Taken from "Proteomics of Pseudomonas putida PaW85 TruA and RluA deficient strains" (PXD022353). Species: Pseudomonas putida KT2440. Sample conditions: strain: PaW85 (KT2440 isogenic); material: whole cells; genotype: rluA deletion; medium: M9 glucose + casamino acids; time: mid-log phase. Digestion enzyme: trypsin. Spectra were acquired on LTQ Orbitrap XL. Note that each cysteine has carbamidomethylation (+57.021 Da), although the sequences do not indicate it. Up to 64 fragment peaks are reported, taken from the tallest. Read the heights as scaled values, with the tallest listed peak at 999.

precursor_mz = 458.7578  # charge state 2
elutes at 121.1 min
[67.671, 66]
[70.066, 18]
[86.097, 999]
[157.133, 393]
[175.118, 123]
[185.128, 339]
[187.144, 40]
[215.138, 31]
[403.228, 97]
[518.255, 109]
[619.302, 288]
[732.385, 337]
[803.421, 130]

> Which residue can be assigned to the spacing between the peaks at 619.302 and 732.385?
Measured gap 113.083 versus residue mass 113.084: a match to leucine or isoleucine (L/I).

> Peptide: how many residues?
The peptide has 8 residues.

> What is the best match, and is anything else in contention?
LALTDLDR - 99%

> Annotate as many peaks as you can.
y1 at 175.118; y3 at 403.228; y4 at 518.255; y5 at 619.302; y6 at 732.385; y7 at 803.421; b2 at 185.128; a2 at 157.133; internal-LT-CO at 187.144; internal-LT at 215.138; imm L/I at 86.097

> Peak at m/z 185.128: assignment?
Ion b2 is the peak at m/z 185.128: the first 2 residues (LA), charge 1+.

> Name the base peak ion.
At m/z 86.097 the ion is imm L/I, which denotes the immonium ion of leucine or isoleucine.

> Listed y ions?
y1, y3, y4, y5, y6 and y7.